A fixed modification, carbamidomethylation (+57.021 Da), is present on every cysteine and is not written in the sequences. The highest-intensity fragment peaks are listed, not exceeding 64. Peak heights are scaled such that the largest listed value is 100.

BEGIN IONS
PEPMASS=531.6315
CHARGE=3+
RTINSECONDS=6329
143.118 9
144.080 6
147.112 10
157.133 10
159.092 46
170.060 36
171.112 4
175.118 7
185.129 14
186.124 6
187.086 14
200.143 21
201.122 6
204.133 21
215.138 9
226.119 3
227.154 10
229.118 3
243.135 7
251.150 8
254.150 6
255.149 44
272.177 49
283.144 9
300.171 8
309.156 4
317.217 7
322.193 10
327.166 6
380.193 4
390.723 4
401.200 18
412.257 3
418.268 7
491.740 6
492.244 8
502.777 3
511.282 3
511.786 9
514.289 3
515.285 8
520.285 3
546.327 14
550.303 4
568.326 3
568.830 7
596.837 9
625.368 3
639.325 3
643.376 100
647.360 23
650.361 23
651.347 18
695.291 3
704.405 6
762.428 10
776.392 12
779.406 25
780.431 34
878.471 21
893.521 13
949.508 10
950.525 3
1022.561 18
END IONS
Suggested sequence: WLTGIEIHPGATLGK
ID confidence: very high, 99%
Modified residues: none; Formula: C74H117N19O20; Theoretical neutral mass: 1591.8722 Da; Error: +0.3 ppm; Protein: Serine acetyltransferase (B9G79_03790, A0A1Z3N5K2); Neutral mass: 1591.873 Da
Peak assignments: internal-GI-CO = 143.118, y1 = 147.112, immonium W = 159.092, internal-GI = 171.112, y2-H2O = 186.124, y4-NH3 2+ = 201.122, y2 = 204.133, internal-LT = 215.138, internal-PGA = 226.119, internal-IE = 243.135, internal-IH = 251.150, a2 = 272.177, b2 = 300.171, y3 = 317.217, y7 2+ = 322.193, internal-PGAT = 327.166, internal-EIH = 380.193, y8 2+ = 390.723, internal-TGIE = 401.200, y4 = 418.268, y10-H2O 2+ = 502.777, y10 2+ = 511.786, b9-H2O 2+ = 515.285, y6 = 546.327, y11 2+ = 568.326, y12 2+ = 596.837, y7-H2O = 625.368, y7 = 643.376, y13 2+ = 647.360, y8-H2O = 762.428, y8 = 780.431, y9 = 893.521, y10 = 1022.561
Further peaks fit a co-eluting peptide: LAVESFLQR (2+, m/z 531.80): y1 = 175.118, b2 = 185.129, y5 = 650.361, y6 = 779.406, y7 = 878.471, y8 = 949.508

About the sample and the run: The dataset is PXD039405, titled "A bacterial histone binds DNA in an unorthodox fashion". Experimental condition: organism: Bdellovibrio bacteriovorus; material: cells; extract: whole cell extract; method: Q Exactive, HCD, 120 min gradient. The digestion used trypsin. Fragmentation technique: HCD.